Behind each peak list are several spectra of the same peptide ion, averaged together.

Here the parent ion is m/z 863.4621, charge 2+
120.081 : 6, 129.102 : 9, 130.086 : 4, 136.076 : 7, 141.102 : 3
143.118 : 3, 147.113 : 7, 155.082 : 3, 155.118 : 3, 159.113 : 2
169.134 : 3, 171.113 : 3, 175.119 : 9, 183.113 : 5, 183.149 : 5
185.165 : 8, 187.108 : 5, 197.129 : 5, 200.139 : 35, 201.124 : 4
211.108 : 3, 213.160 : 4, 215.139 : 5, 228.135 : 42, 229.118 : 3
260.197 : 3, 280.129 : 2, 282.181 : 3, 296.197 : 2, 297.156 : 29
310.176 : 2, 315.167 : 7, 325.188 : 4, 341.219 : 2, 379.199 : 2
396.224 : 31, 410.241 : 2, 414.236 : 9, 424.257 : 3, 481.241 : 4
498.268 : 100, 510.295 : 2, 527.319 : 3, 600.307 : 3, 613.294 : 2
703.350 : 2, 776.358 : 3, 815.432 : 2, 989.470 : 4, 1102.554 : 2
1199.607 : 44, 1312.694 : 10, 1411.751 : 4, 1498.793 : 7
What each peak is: 136.08 = immonium Y, 159.11 = internal SV-CO, 175.12 = y1, 183.11 = internal IS-H2O, 185.17 = internal VL-CO, 187.11 = internal SV, 200.14 = a2, 201.12 = internal IS, 211.11 = b2-NH3, 213.16 = internal VL, 228.14 = b2, 297.16 = b3-H2O, 315.17 = b3, 325.19 = internal PLN, 396.22 = b4-H2O, 414.24 = b4, 424.26 = internal PLNV, 481.24 = y4-NH3, 498.27 = y4, 510.30 = b5-NH3, 527.32 = b5, 600.31 = y10^2, 613.29 = y5, 776.36 = y6, 989.47 = y8, 1102.55 = y9, 1199.61 = y10, 1312.69 = y11, 1411.75 = y12, 1498.79 = y13
Ranking:
1. NISVLPLNVYDPPER [99%]
PTMs: none
Chemical formula: C78H124N20O24
Calculated monoisotopic mass: 1724.9097 Da
Intensity explained: 83%
Cleavages seen: 10 of 14
Residues the ladder does not order: N1-I2, N8-V9, P12-E14

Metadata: The analysed material came from Escherichia coli. Peptides were fragmented with HCD.